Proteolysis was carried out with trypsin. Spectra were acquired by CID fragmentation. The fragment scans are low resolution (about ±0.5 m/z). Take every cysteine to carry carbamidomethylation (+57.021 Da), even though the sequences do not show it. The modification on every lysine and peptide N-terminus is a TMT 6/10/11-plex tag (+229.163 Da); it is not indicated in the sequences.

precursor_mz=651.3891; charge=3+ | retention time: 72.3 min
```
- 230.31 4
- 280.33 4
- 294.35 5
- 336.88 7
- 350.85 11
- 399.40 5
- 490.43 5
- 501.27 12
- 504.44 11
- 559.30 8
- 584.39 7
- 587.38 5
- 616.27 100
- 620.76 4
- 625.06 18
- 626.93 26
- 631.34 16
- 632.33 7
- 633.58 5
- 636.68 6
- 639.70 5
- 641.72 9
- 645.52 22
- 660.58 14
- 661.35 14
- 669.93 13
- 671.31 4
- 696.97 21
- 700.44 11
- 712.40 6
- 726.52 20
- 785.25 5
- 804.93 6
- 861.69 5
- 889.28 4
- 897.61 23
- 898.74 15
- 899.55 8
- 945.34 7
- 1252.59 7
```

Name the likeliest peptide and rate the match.
KLPPICNGLPTQR, 0.99

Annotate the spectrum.
y11²⁺: 626.93
precursor-H2O³⁺: 645.52
b9²⁺: 726.52
b8-NH3²⁺ or b8-H2O²⁺: 661.35
b8²⁺: 669.93
y4: 501.27
b2²⁺: 350.85
b5²⁺: 504.44
b2: 700.44
b7²⁺: 641.72
a1: 559.30
y8: 945.34
y11: 1252.59
b6²⁺: 584.39
y7: 785.25
b1²⁺: 294.35
b1: 587.38
b3²⁺: 399.40
y6: 671.31

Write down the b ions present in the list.
b1, b2, b3, b5, b6, b7, b8 and b9.

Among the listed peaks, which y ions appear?
y4, y6, y7, y8 and y11.